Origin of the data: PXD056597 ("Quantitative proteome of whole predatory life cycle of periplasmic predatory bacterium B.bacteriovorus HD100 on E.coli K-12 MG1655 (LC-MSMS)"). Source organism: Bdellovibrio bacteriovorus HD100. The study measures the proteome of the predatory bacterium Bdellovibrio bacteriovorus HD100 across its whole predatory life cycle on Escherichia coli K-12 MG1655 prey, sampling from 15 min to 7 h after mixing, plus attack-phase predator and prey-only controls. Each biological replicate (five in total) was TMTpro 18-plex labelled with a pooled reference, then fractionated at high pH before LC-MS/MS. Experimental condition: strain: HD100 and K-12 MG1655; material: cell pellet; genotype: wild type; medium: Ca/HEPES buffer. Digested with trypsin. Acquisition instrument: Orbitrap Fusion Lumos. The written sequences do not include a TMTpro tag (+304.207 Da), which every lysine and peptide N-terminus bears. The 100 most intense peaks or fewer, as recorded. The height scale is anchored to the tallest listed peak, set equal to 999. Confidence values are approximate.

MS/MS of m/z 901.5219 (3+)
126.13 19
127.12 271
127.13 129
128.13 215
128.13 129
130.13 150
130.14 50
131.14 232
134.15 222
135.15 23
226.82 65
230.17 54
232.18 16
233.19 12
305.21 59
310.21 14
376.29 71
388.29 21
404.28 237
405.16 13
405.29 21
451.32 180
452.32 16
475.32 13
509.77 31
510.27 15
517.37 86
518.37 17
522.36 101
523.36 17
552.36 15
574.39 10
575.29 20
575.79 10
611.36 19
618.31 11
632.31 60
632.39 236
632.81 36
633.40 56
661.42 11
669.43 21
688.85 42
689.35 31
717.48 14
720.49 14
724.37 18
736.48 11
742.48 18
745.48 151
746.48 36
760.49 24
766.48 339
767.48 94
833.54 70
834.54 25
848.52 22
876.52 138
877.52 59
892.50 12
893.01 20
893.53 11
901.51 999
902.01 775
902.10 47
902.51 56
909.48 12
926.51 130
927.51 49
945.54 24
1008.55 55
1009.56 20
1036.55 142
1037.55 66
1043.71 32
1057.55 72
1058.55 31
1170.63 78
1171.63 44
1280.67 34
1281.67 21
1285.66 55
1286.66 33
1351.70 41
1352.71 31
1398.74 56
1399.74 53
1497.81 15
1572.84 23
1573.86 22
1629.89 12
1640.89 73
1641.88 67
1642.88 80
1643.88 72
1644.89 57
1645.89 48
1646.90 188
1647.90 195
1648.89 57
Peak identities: {"451.32": "y1", "552.36": "y2", "736.48": "y4", "833.54": "y5", "509.77": "b6 2+", "575.29": "b7 2+", "632.31": "b8 2+", "688.85": "b9 2+", "724.37": "b10 2+", "926.51": "b14-H2O 2+", "901.51": "precursor 3+", "305.21": "whole tag", "126.13": "tag reporter", "127.12": "tag reporter", "127.13": "tag reporter", "128.13": "tag reporter", "128.13": "tag reporter", "130.13": "tag reporter", "130.14": "tag reporter", "131.14": "tag reporter", "134.15": "tag reporter", "135.15": "tag reporter", "452.32": "y1 M+1", "510.27": "b6 2+ M+1", "575.79": "b7 2+ M+1", "632.81": "b8 2+ M+1", "689.35": "b9 2+ M+1", "834.54": "y5 M+1"}
Shortlist:
- AHTFQEMNLAPVLLPALTK - 99%
Chemical formula: C112[13C]14H206N26[15N]4O32S | Calculated monoisotopic mass: 2701.5486 Da | Precursor mass error: -1.8 ppm | Matched intensity: 40% | Cleavages seen: 9 of 18 | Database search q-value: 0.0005 | Measured neutral mass: 2701.544 Da | Residues whose order the peaks leave open: A1-E6, P11-L14, A16-L17
Apparently also in the isolation window: AVVSVPIIGIVK (2+, m/z 902.10): b2 475.32, b3 574.39, b4 661.42, y4 720.49, b5 760.49, y7 1043.71